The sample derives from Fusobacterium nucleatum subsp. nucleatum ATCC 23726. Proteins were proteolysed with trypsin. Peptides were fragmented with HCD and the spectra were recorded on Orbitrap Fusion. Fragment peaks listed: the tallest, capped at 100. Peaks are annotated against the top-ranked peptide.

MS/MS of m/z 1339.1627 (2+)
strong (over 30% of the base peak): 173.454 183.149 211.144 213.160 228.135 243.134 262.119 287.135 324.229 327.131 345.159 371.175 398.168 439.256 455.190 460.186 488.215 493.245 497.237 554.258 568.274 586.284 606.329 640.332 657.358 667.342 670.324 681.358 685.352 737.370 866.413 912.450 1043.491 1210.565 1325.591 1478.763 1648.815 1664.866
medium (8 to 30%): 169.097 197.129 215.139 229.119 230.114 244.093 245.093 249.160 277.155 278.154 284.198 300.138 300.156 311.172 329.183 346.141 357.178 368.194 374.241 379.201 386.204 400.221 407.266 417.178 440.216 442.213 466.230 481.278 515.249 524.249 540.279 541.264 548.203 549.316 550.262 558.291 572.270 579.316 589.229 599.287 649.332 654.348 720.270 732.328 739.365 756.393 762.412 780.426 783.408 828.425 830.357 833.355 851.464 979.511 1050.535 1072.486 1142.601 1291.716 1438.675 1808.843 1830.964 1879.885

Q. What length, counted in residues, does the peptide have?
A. Length: 25 residues.

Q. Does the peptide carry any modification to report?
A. Yes, list carbamidomethylation on C11 and carbamidomethylation on C16.

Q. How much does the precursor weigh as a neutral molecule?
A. 2676.311 Da, found by subtracting 1.00728 from the m/z and multiplying the difference by 2.

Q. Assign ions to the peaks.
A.
- 568.274: b7-H2O
- 493.245: y4
- 667.342: b8-H2O
- 866.413: y7
- 737.370: y6
- 1648.815: y14
- 606.329: y5
- 439.256: internal PIID
- 670.324: internal PIIDC[+57.0215]A
- 1325.591: y11
- 228.135: internal GAV
- 497.237: b6-H2O
- 371.175: internal C[+57.0215]PI
- 460.186: internal IDC[+57.0215]A
- 586.284: b7
- 1210.565: y10
- 345.159: internal LAC[+57.0215]
- 685.352: b8
- 657.358: a8
- 488.215: internal EMIN
- 287.135: internal GTGA
- 324.229: internal PII
- 379.201: y3
- 851.464: b10-H2O
- 558.291: a7
- 300.156: b3
- 329.183: a4
- 1438.675: y12
- 780.426: b9-H2O
- 1050.535: y9
- 599.287: internal PIIDC[+57.0215]
- 442.213: internal LAC[+57.0215]P
- 1808.843: y15
- 244.093: internal GEG
- 440.216: b5-H2O
- 515.249: b6
- 230.114: internal TGA
- 357.178: b4
- 1879.885: y16
- 278.154: y2
- 284.198: internal AVL

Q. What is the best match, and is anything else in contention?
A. LGEGTGAVLAC[+57.0215]PIIDC[+57.0215]AIEMINTMK
Confidence: very strong

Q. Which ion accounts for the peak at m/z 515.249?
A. mz=515.249; ion=b6; description=the first 6 residues (LGEGTG), charge 1+

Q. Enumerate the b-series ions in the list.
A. b3, b4, b6, b7 and b8.